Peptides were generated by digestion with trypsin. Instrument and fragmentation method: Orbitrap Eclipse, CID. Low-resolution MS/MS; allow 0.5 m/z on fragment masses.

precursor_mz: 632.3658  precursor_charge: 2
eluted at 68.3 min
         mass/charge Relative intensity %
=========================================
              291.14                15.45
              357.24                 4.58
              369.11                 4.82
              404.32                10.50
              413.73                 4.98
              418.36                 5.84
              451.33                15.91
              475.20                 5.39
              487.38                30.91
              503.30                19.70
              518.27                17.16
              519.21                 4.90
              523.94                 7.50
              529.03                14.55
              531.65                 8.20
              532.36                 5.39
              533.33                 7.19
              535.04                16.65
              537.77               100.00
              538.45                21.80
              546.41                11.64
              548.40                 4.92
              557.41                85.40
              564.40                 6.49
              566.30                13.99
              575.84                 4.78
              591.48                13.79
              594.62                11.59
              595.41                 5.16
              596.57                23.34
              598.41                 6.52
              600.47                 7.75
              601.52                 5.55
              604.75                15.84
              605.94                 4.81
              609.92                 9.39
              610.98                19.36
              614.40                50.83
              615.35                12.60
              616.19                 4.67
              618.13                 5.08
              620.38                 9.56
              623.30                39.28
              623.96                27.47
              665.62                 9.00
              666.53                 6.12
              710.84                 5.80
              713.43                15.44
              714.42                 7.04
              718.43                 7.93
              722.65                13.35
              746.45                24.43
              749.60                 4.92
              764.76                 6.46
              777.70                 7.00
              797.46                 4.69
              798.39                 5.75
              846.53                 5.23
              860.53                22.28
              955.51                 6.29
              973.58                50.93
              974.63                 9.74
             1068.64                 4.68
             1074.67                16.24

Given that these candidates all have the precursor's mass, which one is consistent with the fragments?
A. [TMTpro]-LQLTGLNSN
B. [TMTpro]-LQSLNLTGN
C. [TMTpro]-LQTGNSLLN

B fits best. Ion matches (b and y): 4 for A, 11 for B and 4 for C.

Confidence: firm, 99%
Assigned peaks: 291.14: y3; 404.32: y4; 518.27: y5; 846.53: y8; 418.36: b1; 546.41: b2; 746.45: b4; 860.53: b5; 973.58: b6; 1074.67: b7; 955.51: b6-H2O; 623.30: parent-H2O²⁺; 519.21: y5 iso1; 974.63: b6 iso1